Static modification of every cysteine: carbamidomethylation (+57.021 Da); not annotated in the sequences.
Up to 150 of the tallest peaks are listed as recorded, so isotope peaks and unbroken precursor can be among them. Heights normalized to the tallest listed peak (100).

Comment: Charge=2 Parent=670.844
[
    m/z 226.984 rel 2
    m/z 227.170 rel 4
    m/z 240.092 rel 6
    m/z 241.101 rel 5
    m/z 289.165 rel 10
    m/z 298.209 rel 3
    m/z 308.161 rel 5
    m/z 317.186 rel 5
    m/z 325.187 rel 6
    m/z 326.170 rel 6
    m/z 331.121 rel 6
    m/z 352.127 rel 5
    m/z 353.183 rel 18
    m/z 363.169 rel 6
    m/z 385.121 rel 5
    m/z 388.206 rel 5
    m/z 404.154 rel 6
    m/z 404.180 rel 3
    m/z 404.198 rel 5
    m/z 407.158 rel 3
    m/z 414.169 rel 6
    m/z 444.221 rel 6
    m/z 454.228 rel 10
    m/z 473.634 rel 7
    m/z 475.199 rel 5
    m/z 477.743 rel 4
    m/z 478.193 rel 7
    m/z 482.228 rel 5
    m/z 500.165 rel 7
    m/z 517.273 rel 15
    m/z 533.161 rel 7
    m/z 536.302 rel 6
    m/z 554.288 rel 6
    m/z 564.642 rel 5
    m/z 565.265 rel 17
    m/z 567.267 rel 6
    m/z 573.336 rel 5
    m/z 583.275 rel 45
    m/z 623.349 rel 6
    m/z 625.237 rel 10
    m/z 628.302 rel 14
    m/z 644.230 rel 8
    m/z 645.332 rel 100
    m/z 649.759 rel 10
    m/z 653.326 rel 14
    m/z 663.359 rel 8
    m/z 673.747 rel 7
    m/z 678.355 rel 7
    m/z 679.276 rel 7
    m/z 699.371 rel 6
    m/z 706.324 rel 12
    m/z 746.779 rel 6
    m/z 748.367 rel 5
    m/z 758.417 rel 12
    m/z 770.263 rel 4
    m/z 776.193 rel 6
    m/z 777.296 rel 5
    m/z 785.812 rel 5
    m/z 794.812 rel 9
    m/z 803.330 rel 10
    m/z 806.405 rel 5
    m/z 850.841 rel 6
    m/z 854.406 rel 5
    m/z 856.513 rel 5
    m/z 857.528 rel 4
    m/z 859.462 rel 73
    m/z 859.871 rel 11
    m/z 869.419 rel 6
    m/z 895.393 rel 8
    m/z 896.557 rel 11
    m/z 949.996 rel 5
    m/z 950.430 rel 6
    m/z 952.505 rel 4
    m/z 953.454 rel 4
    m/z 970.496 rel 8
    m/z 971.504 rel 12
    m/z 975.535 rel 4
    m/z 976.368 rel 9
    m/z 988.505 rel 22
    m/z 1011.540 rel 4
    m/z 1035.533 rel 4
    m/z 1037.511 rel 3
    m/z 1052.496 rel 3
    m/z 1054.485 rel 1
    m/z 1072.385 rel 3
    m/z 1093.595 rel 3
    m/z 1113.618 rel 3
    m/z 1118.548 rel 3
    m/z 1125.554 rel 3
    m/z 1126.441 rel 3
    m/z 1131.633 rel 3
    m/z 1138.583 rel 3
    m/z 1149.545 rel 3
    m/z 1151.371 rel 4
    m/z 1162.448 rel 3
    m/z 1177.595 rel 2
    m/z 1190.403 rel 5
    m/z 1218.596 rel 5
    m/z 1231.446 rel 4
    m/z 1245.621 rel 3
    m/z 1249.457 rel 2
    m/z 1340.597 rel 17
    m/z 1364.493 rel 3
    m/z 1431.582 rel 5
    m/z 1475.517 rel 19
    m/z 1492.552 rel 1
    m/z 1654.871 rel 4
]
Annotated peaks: 289.17 y3, 325.19 a3, 353.18 b3, 454.23 a4, 482.23 b4, 517.27 y5, 565.27 b5-18, 583.28 b5, 628.30 y6-17, 645.33 y6, 678.36 b6-18, 758.42 y7, 806.41 b7-18, 859.46 y8, 970.50 y9-18, 988.51 y9, 1149.55 b11-17
Ranked matches:
#1 [Gln->pyro-Glu]-QQLETLQLDGGR | 0.99
Mods: cyclisation to pyroglutamate on the N-terminus | Formula: C56H93N17O21 | Matched intensity: 42% | Backbone bonds with an ion: 6 of 11 | Source protein: Keratin, type II cytoskeletal 7 (Krt7, Q9DCV7) | Taxon: Mus musculus | Precursor neutral mass: 1339.673 Da | Stretches of unproven order: Q1-L3, L8-D9, G10-R12

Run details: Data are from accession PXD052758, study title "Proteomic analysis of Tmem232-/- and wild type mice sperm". The sample originates from Mus musculus. Sample details: material: sperm from caudal epididymis; time: 8 weeks old; multiplexed genotypes: Tmem232 knockout and wild type. The proteins underwent trypsin digestion. Tandem mass spectra were obtained on timsTOF Pro. Fragment m/z values are singly charged equivalents where a charge could be assigned, and as recorded otherwise.